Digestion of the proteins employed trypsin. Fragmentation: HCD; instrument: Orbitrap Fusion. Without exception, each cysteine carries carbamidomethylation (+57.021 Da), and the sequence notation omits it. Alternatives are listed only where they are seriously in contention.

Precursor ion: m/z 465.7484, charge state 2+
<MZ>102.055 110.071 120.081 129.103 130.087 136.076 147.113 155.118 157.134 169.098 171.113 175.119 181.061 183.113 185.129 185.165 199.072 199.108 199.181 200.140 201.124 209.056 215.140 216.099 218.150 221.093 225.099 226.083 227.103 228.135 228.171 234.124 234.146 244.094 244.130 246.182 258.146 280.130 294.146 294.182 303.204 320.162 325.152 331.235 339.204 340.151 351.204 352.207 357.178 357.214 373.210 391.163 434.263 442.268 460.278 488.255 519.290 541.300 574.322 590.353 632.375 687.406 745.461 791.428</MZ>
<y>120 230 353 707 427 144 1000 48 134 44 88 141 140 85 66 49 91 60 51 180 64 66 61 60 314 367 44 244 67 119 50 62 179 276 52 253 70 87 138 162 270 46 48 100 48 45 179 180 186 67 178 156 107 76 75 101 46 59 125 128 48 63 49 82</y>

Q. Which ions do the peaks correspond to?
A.
  147.113 y1 +K
  218.150 y2 +A
  331.235 y3 +I
  460.278 y4 +E
  574.322 y5 +N
  687.406 y6 +L
  244.094 b2 +EN
  357.178 b3 +L
  129.103 y1-H2O
  130.087 y1-NH3
  200.140 y2-H2O
  201.124 y2-NH3
  442.268 y4-H2O
  226.083 b2-H2O
  340.151 b3-NH3
  102.055 a1
  216.099 a2

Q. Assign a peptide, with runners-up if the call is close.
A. ENLNEIAK
Posterior probability: 0.99

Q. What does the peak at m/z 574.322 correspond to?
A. Peak m/z 574.322 -> y5: the last 5 residues (NEIAK), charge 1+.

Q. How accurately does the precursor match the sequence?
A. Error in ppm: +0.5 (calculated m/z 465.7482).

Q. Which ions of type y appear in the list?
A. y1, y2, y3, y4, y5 and y6.

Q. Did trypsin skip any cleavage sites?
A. None.